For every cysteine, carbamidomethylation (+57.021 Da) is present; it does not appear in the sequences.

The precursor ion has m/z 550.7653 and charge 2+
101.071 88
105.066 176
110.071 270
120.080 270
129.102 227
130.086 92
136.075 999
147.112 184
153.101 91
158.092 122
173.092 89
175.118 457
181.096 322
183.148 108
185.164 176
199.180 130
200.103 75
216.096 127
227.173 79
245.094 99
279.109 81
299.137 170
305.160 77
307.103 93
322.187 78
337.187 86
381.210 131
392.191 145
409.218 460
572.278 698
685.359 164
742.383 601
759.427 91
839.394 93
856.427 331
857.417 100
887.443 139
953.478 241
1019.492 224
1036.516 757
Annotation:
mz,ion
175.12,y1 +R
322.19,y2 +F
409.22,y3 +S
572.28,y4 +Y
685.36,y5 +L
742.38,y6 +G
856.43,y7 +N
953.48,y8 +P
245.09,b2 +M[Oxidation]P
158.09,y1-17
305.16,y2-17
392.19,y3-17
839.39,y7-17
181.10,b2-64
120.08,imm. F
136.08,imm. Y
Plausible peptides:
1. M[Oxidation]PNGLYSFR - 0.99
Modified residues: oxidation on M1; Formula: C49H73N13O14S; Theoretical neutral mass: 1099.5121 Da; Cleavages seen: 8 of 8; Measured neutral mass: 1099.516 Da; Order not shown by the fragments: none

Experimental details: Protease: trypsin. These spectra were measured on Q Exactive. Fragment peaks have been charge-reduced to 1+ wherever their charge could be determined.